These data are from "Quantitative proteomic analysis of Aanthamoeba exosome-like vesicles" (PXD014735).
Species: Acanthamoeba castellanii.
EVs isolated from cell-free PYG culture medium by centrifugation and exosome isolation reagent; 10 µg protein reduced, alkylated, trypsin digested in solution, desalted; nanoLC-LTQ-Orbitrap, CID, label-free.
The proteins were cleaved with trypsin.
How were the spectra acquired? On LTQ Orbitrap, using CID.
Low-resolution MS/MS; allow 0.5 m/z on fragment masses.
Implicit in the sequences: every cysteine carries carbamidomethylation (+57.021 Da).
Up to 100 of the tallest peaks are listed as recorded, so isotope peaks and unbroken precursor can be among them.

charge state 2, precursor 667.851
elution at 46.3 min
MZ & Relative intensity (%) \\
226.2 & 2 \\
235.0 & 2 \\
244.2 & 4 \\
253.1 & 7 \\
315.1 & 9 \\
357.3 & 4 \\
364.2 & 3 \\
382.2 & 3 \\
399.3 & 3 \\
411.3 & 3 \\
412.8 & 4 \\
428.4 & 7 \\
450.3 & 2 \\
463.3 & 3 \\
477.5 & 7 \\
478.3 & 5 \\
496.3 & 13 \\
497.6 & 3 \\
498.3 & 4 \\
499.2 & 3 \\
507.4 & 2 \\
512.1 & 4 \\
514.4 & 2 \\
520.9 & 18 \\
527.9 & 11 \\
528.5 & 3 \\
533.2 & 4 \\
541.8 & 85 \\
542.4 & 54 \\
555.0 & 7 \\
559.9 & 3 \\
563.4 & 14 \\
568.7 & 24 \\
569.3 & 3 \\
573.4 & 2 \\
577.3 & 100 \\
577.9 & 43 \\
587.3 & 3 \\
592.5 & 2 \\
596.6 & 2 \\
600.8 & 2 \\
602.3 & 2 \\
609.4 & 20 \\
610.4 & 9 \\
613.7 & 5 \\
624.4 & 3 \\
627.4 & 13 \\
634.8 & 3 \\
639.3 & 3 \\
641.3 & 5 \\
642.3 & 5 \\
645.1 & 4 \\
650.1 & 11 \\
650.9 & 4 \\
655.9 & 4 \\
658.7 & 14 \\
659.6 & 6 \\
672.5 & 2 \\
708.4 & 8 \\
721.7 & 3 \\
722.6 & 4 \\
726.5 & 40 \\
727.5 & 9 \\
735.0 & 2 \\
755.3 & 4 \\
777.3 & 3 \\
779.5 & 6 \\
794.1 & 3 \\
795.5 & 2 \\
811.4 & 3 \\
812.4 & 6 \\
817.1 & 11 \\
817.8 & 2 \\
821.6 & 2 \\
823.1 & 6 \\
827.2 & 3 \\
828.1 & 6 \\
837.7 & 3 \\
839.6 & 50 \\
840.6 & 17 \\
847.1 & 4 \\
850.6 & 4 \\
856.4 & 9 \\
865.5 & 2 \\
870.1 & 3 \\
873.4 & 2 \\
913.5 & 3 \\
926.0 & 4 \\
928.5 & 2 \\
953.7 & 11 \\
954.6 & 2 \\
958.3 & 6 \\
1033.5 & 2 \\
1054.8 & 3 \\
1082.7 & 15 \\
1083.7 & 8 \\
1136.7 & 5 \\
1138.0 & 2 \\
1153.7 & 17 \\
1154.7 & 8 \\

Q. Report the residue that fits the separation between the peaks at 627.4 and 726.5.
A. The difference is 99.1, which corresponds to valine (V), residue mass 99.1.

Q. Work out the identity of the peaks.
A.
* 496.3 = y4
* 609.4 = y5
* 399.3 = b3
* 498.3 = b4
* 627.4 = b5
* 726.5 = b6
* 839.6 = b7
* 953.7 = b8
* 1082.7 = b9
* 541.8 = b9^2+
* 1153.7 = b10
* 577.3 = b10^2+
* 821.6 = b7-H2O
* 1136.7 = b10-NH3
* 658.7 = p-H2O^2+
* 727.5 = b6 isotope
* 840.6 = b7 isotope
* 954.6 = b8 isotope
* 1083.7 = b9 isotope
* 1154.7 = b10 isotope

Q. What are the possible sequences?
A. RLEVEVLNEAY
Confidence: secure

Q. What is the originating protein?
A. Chorismate mutase subfamily protein (ACA1_187750, L8GTD0), residues 175 to 185.

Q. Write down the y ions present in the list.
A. y4 and y5.